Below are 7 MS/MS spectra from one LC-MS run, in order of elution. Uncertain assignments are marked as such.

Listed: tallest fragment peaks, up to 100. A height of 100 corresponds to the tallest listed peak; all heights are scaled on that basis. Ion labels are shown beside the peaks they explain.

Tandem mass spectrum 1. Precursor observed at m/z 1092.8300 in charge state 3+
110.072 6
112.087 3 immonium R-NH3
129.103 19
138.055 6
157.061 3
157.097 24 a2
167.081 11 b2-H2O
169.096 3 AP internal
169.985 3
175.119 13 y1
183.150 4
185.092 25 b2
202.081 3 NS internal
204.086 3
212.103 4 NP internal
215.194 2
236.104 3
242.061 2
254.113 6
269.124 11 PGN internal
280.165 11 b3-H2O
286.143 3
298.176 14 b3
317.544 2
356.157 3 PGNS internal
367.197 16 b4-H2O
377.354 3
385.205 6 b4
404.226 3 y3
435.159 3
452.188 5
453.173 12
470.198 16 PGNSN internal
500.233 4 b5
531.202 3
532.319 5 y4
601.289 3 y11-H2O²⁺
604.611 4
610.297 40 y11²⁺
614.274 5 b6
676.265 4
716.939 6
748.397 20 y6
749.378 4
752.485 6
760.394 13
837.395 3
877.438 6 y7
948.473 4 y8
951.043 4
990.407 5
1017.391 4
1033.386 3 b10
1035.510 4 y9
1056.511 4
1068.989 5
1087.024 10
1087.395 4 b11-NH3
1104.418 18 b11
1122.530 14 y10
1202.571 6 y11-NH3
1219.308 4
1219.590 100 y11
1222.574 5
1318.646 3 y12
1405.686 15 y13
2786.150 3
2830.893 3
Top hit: SPISDNSGC[Carbamidomethyl]DAPGNSNPSLSVPSSAESEKQTR via the M+1 peak
Est. probability: 60%
Alternative assignments: SPISDNSGC[Carbamidomethyl]DAPGN[Deamidated]SNPSLSVPSSAESEKQTR, probability 20%; SPISDNSGC[Carbamidomethyl]DAPGNSN[Deamidated]PSLSVPSSAESEKQTR, probability 10%
Source protein: Protein SCAF11 (SCAF11, Q99590)

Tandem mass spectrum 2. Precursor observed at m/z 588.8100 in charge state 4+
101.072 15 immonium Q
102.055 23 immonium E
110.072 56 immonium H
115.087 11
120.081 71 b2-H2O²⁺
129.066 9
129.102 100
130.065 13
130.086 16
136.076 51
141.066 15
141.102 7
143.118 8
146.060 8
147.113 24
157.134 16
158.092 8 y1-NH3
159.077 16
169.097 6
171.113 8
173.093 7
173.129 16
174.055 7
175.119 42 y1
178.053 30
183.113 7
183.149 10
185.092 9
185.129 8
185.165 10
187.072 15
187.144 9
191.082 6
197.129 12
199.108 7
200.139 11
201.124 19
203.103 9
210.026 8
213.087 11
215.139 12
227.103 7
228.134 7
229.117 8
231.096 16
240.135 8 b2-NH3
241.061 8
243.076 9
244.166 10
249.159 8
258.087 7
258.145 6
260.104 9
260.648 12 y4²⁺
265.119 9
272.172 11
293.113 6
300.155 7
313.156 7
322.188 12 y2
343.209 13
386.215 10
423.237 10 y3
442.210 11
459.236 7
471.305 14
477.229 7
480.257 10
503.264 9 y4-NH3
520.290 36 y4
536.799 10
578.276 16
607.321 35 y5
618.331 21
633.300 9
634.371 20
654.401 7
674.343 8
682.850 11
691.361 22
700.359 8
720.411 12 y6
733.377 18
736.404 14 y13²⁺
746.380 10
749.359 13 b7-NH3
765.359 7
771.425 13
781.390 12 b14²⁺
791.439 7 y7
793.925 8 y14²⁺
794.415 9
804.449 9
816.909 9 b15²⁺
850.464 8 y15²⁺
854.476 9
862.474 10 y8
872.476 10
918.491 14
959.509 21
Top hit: KQDSGHLDLRNPEAALSPTFR
Est. probability: 99%
Alternative assignments: none found
Theoretical neutral mass: 2351.1982 Da | Precursor mass error: +5.4 ppm | Cleavages seen: 11 of 20 | Source protein: N(6)-adenosine-methyltransferase catalytic subunit METTL3 (METTL3, Q86U44)
Apparently also in the isolation window: ADLTEYLSTHYKAPR [z=3] - 187.072 [b2], 272.172 [y2], 300.155 [b3], 343.209 [y3], 471.305 [y4], 634.371 [y5], 771.425 [y6], 872.476 [y7], 959.509 [y8]

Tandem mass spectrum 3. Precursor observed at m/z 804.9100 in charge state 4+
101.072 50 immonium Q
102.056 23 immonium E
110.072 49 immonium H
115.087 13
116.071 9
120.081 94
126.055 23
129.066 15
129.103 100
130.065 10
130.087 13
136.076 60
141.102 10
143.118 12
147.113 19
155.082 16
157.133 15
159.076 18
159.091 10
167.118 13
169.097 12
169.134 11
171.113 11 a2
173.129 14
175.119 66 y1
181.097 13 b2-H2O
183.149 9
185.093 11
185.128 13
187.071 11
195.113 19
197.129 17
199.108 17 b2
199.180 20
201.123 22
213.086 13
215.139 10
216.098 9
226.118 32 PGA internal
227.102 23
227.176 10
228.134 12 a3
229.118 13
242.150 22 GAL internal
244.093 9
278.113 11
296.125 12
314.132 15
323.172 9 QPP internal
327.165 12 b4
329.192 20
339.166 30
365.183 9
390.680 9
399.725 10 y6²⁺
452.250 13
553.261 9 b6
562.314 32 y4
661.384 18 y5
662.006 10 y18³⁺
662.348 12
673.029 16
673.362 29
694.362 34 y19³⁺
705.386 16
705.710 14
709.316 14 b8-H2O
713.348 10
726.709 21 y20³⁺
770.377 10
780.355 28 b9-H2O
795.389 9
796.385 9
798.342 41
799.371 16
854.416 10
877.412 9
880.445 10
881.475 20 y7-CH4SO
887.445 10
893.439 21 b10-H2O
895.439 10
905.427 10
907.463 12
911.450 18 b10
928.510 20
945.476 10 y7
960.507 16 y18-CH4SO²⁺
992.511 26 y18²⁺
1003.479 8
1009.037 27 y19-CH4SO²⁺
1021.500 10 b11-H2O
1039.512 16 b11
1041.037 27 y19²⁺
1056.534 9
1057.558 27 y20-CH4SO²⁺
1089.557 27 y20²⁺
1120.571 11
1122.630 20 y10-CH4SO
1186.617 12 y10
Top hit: TPGAPESSALQPPPQSSEGLVGALM[Oxidation]HVMQKR
Est. probability: 90%
Alternative assignments: none found
Theoretical neutral mass: 3215.6067 Da | Precursor mass error: +1.3 ppm | Cleavages seen: 13 of 30 | Source protein: Actin nucleation-promoting factor WAS (WAS, P42768)

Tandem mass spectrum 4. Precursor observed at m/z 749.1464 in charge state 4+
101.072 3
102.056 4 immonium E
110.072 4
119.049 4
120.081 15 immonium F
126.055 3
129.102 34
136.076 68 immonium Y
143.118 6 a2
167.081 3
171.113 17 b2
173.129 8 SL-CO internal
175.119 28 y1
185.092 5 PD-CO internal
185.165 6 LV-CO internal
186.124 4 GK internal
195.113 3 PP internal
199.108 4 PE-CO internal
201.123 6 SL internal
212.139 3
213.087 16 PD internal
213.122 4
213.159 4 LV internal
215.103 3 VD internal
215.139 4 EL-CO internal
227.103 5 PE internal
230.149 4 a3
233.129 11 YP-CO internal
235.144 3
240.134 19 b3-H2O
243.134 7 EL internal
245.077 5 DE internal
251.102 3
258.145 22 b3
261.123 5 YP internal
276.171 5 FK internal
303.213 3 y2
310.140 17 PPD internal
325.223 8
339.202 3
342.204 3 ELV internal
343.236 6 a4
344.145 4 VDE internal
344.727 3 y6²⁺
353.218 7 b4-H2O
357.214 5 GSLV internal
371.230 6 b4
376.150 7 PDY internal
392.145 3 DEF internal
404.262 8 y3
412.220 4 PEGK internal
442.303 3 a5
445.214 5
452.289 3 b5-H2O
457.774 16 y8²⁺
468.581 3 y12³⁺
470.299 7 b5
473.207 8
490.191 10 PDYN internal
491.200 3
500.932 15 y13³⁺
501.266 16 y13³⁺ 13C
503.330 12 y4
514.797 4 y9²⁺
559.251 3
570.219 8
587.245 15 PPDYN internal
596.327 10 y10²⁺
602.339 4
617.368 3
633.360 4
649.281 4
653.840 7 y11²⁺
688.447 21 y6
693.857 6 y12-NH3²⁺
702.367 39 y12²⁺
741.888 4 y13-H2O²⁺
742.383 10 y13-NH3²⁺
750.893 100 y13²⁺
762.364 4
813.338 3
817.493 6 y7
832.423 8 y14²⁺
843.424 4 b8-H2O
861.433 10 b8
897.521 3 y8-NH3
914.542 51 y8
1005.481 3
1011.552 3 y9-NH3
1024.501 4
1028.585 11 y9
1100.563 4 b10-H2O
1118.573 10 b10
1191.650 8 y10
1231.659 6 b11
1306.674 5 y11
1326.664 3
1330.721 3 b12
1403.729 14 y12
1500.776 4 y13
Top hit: LGSLVDEFKELVYPPDYNPEGKVTKR
Est. probability: 99%
Alternative assignments: none found
Theoretical neutral mass: 2992.5546 Da | Precursor mass error: +0.6 ppm | Cleavages seen: 20 of 25 | Source protein: X-ray repair cross-complementing protein 6 (XRCC6, P12956)

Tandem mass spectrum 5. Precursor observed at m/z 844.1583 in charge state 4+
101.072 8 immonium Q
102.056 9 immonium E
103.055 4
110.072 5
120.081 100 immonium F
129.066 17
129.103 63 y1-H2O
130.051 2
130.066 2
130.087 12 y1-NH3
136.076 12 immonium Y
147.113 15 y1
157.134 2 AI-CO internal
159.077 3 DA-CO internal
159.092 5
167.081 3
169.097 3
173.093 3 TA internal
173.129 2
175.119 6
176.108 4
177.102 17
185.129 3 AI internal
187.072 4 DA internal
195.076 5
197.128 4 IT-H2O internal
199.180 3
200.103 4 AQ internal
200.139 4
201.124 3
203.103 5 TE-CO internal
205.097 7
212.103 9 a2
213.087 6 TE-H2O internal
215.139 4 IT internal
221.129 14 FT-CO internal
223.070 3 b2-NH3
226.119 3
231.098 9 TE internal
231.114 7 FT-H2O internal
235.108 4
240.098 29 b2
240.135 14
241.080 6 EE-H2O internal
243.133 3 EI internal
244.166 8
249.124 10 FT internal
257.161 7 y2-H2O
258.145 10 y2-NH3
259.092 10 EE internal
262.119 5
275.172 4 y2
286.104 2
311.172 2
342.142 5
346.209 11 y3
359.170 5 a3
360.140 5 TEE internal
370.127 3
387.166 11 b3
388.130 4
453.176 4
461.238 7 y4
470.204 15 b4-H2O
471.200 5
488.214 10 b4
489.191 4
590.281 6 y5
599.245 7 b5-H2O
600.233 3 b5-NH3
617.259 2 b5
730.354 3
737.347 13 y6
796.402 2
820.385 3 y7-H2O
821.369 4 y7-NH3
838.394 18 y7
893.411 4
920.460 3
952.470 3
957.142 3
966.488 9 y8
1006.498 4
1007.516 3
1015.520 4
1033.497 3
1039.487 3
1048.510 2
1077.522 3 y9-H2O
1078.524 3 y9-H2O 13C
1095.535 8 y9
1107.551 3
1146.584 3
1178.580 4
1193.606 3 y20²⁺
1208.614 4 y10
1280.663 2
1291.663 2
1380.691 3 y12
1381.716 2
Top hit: [Gln->pyro-Glu]-QQFTEEEIYKDRDSQITAIEKTFEDAQK
Est. probability: 99%
Alternative assignments: none found
Theoretical neutral mass: 3372.5998 Da | Precursor mass error: +1.3 ppm | Cleavages seen: 16 of 27 | Source protein: RNA polymerase II-associated factor 1 homolog (PAF1, Q8N7H5)

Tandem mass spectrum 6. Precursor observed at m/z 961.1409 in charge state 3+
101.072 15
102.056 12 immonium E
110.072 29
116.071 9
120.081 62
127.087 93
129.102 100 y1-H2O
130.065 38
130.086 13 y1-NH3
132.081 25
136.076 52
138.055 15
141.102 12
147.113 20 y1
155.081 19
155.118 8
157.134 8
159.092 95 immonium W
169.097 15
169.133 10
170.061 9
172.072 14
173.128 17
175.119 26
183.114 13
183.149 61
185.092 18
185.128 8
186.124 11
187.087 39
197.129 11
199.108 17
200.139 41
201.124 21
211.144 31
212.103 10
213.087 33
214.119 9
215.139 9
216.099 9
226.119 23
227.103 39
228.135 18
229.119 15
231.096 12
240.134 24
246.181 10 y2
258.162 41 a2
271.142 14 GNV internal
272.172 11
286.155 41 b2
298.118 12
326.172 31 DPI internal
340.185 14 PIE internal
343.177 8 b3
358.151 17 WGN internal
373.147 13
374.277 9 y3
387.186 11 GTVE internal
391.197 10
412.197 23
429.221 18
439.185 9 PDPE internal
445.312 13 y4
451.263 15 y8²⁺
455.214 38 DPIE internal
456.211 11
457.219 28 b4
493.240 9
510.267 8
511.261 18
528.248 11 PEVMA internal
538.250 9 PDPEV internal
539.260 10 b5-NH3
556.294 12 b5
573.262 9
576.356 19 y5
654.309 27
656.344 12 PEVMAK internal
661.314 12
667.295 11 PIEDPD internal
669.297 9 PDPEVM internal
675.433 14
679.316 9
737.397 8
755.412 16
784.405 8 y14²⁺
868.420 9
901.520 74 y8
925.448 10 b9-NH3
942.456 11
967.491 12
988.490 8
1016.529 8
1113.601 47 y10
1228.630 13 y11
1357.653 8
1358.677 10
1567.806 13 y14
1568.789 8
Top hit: VWGNVGTVEWADPIEDPDPEVMAKVK
Est. probability: 99%
Alternative assignments: none found
Theoretical neutral mass: 2880.4004 Da | Precursor mass error: +0.2 ppm | Cleavages seen: 13 of 25 | Source protein: Heterogeneous nuclear ribonucleoprotein Q (SYNCRIP, O60506)

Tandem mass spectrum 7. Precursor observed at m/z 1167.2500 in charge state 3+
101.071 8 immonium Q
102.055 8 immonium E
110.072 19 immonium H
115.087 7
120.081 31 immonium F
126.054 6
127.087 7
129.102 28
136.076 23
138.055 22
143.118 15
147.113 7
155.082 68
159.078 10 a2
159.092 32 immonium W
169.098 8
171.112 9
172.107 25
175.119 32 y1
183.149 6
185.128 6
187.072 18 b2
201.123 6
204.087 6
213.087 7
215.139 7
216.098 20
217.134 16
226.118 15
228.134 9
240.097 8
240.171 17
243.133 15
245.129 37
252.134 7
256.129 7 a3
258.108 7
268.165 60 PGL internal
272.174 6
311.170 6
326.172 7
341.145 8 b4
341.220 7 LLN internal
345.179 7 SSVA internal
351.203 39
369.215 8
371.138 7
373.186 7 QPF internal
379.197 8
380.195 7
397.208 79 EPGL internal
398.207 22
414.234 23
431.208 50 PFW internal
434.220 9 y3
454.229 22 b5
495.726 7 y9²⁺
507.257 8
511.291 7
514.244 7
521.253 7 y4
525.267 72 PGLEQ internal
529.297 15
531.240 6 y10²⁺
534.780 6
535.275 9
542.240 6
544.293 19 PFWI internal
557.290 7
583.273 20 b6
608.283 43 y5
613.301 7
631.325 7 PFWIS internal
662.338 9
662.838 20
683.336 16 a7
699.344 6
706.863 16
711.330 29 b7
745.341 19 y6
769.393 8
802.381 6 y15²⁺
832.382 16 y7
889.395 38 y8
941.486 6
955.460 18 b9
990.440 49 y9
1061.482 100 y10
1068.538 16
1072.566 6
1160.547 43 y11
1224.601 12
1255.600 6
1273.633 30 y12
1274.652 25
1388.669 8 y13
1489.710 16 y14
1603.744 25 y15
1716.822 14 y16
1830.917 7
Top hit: GEPGLEQPFWISSVAALLNTDLVATGSHSSC[Carbamidomethyl]VR via the M+1 peak
Est. probability: 90%
Alternative assignments: none found
Theoretical neutral mass: 3497.7249 Da | Cleavages seen: 21 of 32 | Source protein: U3 small nucleolar RNA-interacting protein 2 (RRP9, O43818)

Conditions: The sample derives from Homo sapiens. Primary PBMCs stimulated and dexamethasone-treated; nuclear proteins extracted and fractionated into four fractions; shotgun LC-MS/MS on a Q Exactive. Enzyme: trypsin. The spectra were recorded with HCD fragmentation.